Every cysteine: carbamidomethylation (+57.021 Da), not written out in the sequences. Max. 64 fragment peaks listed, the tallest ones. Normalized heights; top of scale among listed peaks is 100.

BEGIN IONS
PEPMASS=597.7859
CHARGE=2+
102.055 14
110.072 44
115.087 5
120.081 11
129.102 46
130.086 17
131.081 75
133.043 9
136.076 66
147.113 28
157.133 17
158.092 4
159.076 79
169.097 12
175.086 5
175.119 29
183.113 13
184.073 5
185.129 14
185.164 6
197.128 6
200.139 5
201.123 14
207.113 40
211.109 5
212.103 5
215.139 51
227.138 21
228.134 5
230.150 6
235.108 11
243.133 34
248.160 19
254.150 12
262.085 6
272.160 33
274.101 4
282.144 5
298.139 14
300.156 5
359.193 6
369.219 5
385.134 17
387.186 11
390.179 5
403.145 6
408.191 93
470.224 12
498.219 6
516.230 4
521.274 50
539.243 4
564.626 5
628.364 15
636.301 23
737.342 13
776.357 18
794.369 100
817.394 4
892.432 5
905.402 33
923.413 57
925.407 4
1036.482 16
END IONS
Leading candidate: SALEGTDICTK
Confidence: 0.99
Mods: only the fixed ones
Elemental formula: C48H83N13O20S
Calculated monoisotopic mass: 1193.5598 Da
Error: -2.1 ppm
Explained intensity: 67%
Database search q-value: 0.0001
From protein: alpha-amylase (gh13-1, Q7S4K0)
Residues: 489-499
Protein's organism: Neurospora crassa
Neutral mass: 1193.557 Da
Explained peaks: 794.369 (y7) | 408.191 (y3) | 159.076 (b2) | 131.081 (a2) | 923.413 (y8) | 215.139 (LE-28 internal) | 521.274 (y4) | 129.102 (y1-18) | 243.133 (LE internal) | 905.402 (y8-18) | 272.160 (b3) | 147.113 (y1) | 636.301 (y5) | 248.160 (y2) | 776.357 (y7-18) | 130.086 (y1-17) | 157.133 (AL-28 internal) | 185.129 (AL internal) | 102.055 (imm. E) | 737.342 (y6) | 254.150 (b3-18) | 387.186 (GTDI internal) | 133.043 (imm. C(cam)) | 403.145 (EGTD internal) | 230.150 (y2-18) | 262.085 (CT internal) | 282.144 (LEG-18 internal) | 390.179 (y3-18) | 300.156 (LEG internal) | 274.101 (GTD internal)

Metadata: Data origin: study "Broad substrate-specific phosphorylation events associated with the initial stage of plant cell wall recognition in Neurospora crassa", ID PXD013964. The sample analysed here came from Neurospora crassa. Recorded for this sample: strain: FGSC 2489; genotype: wild type; medium: Vogel's salts, pre-grown on 2% sucrose; treatment: glucomannodextrins; dose: 2 mM; time: 2 minute. The peptides come from proteins digested with trypsin. The data come from Q Exactive.